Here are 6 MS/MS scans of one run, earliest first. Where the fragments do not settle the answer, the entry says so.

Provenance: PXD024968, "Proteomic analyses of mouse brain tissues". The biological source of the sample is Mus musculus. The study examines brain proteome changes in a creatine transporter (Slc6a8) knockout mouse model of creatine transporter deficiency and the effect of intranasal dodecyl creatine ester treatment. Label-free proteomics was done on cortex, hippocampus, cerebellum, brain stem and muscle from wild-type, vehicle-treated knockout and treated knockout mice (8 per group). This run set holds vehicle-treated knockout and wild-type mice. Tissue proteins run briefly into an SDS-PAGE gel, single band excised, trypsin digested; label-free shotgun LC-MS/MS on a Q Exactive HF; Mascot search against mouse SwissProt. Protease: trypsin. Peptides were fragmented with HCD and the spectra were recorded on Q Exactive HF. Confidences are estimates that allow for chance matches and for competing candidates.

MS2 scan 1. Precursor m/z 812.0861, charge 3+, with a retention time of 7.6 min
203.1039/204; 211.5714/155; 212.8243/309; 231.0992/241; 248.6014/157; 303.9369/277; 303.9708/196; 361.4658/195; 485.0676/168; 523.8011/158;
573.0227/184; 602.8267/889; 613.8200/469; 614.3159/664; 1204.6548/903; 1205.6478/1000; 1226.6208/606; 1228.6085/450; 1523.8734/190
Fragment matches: none
Shortlist: no reliable match
Measured neutral mass: 2433.236 Da

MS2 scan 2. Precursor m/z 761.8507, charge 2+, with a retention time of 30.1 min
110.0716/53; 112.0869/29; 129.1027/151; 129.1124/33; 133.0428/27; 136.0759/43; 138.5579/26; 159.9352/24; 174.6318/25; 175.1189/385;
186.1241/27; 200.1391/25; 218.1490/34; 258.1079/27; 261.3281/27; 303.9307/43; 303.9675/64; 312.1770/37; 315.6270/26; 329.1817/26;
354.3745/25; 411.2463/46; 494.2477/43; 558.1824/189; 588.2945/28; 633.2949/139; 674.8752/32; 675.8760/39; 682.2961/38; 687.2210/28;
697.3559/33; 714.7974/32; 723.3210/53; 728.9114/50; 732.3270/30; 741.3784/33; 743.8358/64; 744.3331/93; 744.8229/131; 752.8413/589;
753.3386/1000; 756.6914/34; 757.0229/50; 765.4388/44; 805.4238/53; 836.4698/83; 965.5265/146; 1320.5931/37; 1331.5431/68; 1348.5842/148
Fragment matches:
175.1189: y1
312.1770: y2
411.2463: y3
765.4388: y7
836.4698: y8
965.5265: y9
633.2949: y11²⁺
258.1079: b2
558.1824: b4
687.2210: b5
1348.5842: b12
1331.5431: b12-NH3
752.8413: prec-H2O²⁺
753.3386: prec-NH3²⁺
110.0716: H immonium
112.0869: R-NH3 immonium
129.1124: R immonium
136.0759: Y immonium
Shortlist:
* QEYDEAGPSIVHR and a sodium ion in place of a proton (+21.982 Da), position not fixed by the fragments (strong, 90%)
Measured neutral mass: 1521.687 Da

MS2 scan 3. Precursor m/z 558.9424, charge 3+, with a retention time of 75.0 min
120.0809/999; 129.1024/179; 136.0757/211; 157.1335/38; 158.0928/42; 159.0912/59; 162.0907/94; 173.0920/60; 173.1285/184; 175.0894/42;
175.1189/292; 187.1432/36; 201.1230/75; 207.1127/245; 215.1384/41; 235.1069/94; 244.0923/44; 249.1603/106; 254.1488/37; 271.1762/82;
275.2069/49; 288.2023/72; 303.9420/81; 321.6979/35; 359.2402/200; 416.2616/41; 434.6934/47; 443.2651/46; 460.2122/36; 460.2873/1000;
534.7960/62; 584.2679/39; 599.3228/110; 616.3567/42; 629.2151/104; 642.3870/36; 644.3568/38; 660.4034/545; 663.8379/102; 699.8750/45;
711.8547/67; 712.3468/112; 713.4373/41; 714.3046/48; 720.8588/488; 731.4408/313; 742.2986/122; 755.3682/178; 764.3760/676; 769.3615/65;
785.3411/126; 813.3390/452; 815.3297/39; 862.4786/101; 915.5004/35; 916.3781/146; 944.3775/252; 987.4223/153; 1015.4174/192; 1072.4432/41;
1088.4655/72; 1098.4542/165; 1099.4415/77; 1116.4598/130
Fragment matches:
175.1189: y1
288.2023: y2
359.2402: y3
460.2873: y4
660.4034: y6
731.4408: y7
862.4786: y8
599.3228: y11²⁺
663.8379: y12²⁺
720.8588: y13²⁺
764.3760: y14²⁺
235.1069: b2
629.2151: b5
742.2986: b6
813.3390: b7
944.3775: b8
1015.4174: b9
1116.4598: b10
158.0928: y1-NH3
271.1762: y2-NH3
443.2651: y4-NH3
642.3870: y6-H2O
321.6979: y6-H2O²⁺
915.5004: y9-H2O
711.8547: y13-H2O²⁺
712.3468: y13-NH3²⁺
755.3682: y14-H2O²⁺
1098.4542: b10-H2O
1099.4415: b10-NH3
207.1127: a2
714.3046: a6
785.3411: a7
916.3781: a8
987.4223: a9
1088.4655: a10
173.0920: int(AT)
173.1285: int(TV-CO)
201.1230: int(TV)
244.0923: int(NE)
120.0809: F immonium
Shortlist:
* FSNEEIAMATVTALR, carrying a sodium ion in place of a proton (+21.982 Da) at an undetermined site (strong, 90%)
Measured neutral mass: 1673.805 Da

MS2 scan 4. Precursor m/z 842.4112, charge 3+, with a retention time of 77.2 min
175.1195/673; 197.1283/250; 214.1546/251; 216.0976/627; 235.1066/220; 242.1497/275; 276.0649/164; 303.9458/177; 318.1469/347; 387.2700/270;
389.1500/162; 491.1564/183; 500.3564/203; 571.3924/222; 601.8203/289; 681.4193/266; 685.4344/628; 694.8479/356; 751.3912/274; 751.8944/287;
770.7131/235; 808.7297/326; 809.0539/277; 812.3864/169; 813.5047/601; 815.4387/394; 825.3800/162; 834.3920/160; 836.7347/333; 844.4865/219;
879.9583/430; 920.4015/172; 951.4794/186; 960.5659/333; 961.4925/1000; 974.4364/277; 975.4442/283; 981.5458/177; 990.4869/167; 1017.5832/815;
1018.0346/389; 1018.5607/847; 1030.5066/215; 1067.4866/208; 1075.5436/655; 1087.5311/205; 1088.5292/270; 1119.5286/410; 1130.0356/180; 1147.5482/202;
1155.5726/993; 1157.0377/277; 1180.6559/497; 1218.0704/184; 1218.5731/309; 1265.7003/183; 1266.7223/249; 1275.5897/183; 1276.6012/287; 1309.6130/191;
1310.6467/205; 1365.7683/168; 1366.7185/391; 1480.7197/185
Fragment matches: none
Shortlist: no peptide assigned
Measured neutral mass: 2524.212 Da

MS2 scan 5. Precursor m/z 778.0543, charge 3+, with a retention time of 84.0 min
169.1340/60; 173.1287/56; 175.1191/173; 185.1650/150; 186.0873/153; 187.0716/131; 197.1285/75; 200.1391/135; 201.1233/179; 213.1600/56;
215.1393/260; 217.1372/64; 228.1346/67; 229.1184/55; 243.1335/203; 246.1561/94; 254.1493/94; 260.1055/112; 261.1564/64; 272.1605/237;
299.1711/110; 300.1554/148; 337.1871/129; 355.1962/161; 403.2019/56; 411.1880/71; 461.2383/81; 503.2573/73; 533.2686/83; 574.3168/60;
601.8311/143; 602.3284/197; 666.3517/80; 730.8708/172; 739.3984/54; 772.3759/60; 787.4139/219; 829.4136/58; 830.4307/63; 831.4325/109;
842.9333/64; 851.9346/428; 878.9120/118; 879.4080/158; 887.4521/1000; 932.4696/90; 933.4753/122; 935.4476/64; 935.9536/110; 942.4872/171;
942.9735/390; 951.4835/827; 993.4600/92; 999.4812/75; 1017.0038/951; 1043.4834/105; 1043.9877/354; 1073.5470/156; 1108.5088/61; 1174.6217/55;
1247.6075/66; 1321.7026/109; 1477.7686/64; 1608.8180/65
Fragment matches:
175.1191: y1
533.2686: y4
601.8311: y10²⁺
666.3517: y11²⁺
730.8708: y12²⁺
787.4139: y13²⁺
851.9346: y14²⁺
887.4521: y15²⁺
951.4835: y16²⁺
1017.0038: y17²⁺
1073.5470: y18²⁺
187.0716: b2
300.1554: b3
842.9333: y14-H2O²⁺
942.9735: y16-NH3²⁺
272.1605: a3
772.3759: prec-NH3³⁺
173.1287: int(SL-CO)
201.1233: int(SL)
215.1393: int(EI-CO)
229.1184: int(N[Deamidated]L)
243.1335: int(EI)
260.1055: int(MQ)
602.3284: y10²⁺+i
Shortlist:
* AN[Deamidated]LMQAEIEELRASLEQTER (strong, 90%)
Intensity explained: 62%; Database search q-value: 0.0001; Protein match: Myosin-4 (Myh4, Q5SX39); Measured neutral mass: 2331.141 Da

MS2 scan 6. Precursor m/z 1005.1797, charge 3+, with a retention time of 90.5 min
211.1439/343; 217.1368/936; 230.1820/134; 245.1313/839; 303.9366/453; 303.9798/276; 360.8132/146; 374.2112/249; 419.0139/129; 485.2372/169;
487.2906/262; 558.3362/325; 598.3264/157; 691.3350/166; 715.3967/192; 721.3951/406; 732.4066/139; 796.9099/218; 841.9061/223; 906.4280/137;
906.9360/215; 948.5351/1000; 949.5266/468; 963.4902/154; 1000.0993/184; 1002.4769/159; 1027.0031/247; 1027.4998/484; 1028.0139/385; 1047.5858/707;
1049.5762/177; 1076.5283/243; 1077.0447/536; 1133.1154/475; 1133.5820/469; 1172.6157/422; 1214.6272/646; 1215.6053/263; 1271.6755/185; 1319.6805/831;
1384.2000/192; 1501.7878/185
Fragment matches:
558.3362: y5
721.3951: y6
948.5351: y9
1047.5858: y10
906.9360: y16²⁺
963.4902: y17²⁺
1028.0139: y18²⁺
1215.6053: y21²⁺
245.1313: b2
217.1368: a2
487.2906: int(PIYL)
Shortlist:
* LMEPIYLVEIQC[Carbamidomethyl]PEQVVGGIYGVLNR plus an aluminium ion in place of three protons (+23.958 Da), site not determined (weak, 40%)
Measured neutral mass: 3012.517 Da